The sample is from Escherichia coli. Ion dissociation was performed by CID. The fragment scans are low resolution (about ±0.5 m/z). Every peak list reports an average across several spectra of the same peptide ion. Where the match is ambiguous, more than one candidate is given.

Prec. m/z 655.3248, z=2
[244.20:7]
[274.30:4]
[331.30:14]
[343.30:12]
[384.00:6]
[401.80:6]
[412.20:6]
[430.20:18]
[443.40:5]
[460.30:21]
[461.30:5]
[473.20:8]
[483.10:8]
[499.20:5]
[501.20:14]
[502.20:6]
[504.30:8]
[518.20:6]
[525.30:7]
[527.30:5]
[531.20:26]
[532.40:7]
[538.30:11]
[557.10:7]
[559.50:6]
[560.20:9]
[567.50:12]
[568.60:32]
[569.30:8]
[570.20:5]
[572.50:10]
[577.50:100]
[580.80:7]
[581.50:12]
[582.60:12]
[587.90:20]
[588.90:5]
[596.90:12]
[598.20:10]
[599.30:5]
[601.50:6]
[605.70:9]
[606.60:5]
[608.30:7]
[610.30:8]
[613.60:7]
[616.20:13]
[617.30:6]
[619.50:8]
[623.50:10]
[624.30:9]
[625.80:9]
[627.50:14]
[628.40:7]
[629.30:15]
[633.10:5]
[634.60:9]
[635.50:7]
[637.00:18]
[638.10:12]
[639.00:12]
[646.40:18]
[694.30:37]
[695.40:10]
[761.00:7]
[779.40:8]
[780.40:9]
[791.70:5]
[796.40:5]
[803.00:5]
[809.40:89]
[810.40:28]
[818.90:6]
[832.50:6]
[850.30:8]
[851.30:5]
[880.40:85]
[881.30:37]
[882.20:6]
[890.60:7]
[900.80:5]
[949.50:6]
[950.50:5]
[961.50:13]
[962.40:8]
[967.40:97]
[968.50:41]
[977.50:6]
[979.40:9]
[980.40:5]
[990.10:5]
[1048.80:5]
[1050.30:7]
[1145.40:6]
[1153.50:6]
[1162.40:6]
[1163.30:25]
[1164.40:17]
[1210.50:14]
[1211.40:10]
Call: VGWSADYAEALK
Certainty: almost certain
Monoisotopic mass: 1308.6350 Da
Intensity explained: 59%
Backbone bonds with an ion: 10 of 11
Source protein: Isochorismatase family protein YecD (yecD, P0ADI7)
Peak annotations:
m/z 331.30: y3
m/z 412.20: b4-H2O
m/z 430.20: b4
m/z 460.30: y4
m/z 461.30: y4 isotope
m/z 473.20: a5
m/z 483.10: b5-H2O
m/z 501.20: b5
m/z 502.20: b5 isotope
m/z 531.20: y5
m/z 577.50: y10++
m/z 598.20: b6-H2O
m/z 605.70: y11++
m/z 616.20: b6
m/z 617.30: b6 isotope
m/z 646.40: precursor-H2O++
m/z 694.30: y6
m/z 695.40: y6 isotope
m/z 779.40: b7
m/z 809.40: y7
m/z 810.40: y7 isotope
m/z 850.30: b8
m/z 851.30: b8 isotope
m/z 880.40: y8
m/z 881.30: y8 isotope
m/z 949.50: y9-H2O
m/z 950.50: y9-H2O isotope
m/z 967.40: y9
m/z 968.50: y9 isotope
m/z 979.40: b9
m/z 980.40: b9 isotope
m/z 1050.30: b10
m/z 1145.40: b11-H2O
m/z 1153.50: y10
m/z 1210.50: y11
m/z 1211.40: y11 isotope